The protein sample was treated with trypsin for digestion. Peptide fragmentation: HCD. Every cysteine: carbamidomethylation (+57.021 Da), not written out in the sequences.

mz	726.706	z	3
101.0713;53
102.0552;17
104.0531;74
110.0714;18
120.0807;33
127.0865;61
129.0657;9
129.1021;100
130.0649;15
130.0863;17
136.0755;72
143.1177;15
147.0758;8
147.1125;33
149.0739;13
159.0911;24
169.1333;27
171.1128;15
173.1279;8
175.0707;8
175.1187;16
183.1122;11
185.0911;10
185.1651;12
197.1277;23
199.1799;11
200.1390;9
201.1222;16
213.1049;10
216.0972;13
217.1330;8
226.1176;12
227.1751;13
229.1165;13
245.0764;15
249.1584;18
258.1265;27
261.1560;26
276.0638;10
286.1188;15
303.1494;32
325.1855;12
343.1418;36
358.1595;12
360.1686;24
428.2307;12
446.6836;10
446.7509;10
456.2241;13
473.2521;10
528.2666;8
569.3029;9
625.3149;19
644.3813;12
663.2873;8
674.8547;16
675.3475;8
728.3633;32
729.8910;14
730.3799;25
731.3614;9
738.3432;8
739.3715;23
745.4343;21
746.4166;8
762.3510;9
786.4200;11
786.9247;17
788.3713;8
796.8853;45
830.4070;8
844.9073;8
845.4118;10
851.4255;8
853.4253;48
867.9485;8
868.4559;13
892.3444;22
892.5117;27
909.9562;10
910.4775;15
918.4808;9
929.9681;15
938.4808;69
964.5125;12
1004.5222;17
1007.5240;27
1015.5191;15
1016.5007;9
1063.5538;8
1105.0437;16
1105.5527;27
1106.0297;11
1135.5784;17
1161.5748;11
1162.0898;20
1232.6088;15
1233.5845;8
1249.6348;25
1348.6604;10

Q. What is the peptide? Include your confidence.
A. (+43.01)-MKGLIDEVNQDFTNRINK
Match confidence: 0.98
Also possible: nothing close

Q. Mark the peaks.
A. 129.1021 -> y1-H2O | 104.0531 -> imm(M) | 938.4808 -> y16²⁺ | 101.0713 -> imm(Q) | 853.4253 -> y14²⁺ | 796.8853 -> y13²⁺ | 343.1418 -> b3-NH3 | 147.1125 -> y1 | 120.0807 -> imm(F) | 303.1494 -> b2 | 1007.5240 -> y8 | 892.5117 -> y7 | 261.1560 -> y2 | 1249.6348 -> y10 | 360.1686 -> b3 | 739.3715 -> y12²⁺ | 745.4343 -> y6 | 625.3149 -> y10²⁺ | 130.0863 -> y1-NH3 | 1135.5784 -> y9 | 102.0552 -> imm(E) | 201.1222 -> int. ID-CO | 674.8547 -> y11²⁺ | 143.1177 -> int. GL-CO | 171.1128 -> int. GL | 929.9681 -> y16-NH3²⁺ | 286.1188 -> b2-NH3 | 245.0764 -> int. DE | 1232.6088 -> y10-NH3 | 229.1165 -> int. ID | 216.0972 -> int. TN | 227.1751 -> int. LI | 456.2241 -> b4-NH3 | 644.3813 -> y5 | 358.1595 -> int. IDE | 199.1799 -> int. LI-CO | 909.9562 -> y15²⁺ | 473.2521 -> b4 | 845.4118 -> y14-NH3²⁺ isotope | 446.7509 -> y7²⁺ | 1016.5007 -> b17²⁺ | 569.3029 -> b5-NH3 | 788.3713 -> y13-NH3²⁺ | 830.4070 -> b7 | 844.9073 -> y14-NH3²⁺